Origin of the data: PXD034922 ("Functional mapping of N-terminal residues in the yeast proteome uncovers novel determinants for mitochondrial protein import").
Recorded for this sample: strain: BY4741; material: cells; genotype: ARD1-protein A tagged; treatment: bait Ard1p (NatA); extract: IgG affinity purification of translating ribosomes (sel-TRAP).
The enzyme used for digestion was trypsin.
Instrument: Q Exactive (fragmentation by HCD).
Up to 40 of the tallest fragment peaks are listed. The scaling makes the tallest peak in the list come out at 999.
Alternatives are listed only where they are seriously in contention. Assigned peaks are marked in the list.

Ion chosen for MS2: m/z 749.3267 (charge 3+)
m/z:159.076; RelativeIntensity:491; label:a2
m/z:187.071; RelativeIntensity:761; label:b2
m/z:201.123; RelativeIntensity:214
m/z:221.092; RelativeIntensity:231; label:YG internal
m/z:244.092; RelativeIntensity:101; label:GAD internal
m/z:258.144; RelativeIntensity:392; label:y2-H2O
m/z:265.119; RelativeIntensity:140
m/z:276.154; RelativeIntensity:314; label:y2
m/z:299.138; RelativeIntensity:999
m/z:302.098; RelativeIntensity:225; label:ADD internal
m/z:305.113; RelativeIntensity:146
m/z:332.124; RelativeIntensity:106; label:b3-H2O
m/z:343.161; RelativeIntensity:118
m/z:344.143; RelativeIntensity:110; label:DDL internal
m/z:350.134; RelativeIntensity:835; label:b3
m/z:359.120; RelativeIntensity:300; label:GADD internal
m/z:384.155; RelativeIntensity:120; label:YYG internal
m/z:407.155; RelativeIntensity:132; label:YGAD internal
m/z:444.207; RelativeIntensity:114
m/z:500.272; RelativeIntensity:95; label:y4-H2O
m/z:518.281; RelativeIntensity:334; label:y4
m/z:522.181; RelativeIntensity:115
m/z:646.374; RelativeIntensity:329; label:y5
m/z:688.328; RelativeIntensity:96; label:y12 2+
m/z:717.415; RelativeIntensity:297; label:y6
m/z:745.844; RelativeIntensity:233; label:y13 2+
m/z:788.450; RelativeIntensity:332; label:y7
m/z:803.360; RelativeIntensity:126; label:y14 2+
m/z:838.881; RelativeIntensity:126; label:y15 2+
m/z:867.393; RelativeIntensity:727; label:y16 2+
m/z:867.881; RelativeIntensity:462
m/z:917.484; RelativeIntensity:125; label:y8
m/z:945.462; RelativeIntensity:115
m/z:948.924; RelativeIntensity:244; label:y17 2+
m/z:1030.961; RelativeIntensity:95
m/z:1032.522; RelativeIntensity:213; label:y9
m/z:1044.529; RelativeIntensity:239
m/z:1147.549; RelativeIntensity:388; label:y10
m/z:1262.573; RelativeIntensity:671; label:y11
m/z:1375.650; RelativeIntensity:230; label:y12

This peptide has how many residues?
Peptide length = 20 residues.

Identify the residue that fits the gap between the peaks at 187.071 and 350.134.
The two peaks differ by 163.063; this matches tyrosine (Y), residue mass 163.063.

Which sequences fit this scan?
GEYYGADDLDDDEAAKEIEK
ID confidence: very strong, 99%

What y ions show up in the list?
y2, y4, y5, y6, y7, y8, y9, y10, y11, y12, y13, y14, y15, y16 and y17.

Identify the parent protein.
Something about silencing protein 10 (SAS10, Q12136), residues 127 to 146.

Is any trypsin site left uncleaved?
After K16; 1 in total.